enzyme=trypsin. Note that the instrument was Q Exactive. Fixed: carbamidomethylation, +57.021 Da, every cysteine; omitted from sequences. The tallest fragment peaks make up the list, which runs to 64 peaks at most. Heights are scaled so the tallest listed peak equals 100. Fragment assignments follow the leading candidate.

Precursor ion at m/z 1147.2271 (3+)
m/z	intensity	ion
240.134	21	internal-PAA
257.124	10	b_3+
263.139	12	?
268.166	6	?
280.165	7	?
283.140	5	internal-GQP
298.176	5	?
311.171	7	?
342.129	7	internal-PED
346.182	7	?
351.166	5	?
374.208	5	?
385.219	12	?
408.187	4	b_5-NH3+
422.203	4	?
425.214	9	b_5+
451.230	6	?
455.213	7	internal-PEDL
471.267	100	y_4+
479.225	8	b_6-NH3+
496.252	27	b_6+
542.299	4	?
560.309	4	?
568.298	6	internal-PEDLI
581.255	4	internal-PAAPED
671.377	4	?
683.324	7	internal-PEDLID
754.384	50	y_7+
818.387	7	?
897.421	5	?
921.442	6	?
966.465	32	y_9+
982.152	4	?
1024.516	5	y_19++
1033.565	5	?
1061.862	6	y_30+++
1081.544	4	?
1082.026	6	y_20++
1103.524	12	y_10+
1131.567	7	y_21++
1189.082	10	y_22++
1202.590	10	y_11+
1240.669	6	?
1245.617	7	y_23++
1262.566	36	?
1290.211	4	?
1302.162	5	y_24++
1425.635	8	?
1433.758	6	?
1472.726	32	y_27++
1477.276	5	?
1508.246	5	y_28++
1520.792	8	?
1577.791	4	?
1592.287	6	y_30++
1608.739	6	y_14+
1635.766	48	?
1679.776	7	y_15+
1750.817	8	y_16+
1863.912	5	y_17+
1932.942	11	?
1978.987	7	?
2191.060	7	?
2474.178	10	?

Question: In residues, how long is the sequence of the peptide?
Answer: It contains 33 residues.

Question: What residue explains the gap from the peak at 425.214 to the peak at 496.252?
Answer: The residue mass of alanine (A) is 71.037, which matches the gap of 71.038.

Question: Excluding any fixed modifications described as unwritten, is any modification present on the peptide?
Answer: Modifications to report: none.

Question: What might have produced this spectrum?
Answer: AGQPAAPEDLIDVDALLAAYQDVHPDPADPAQR
Estimated confidence: 99%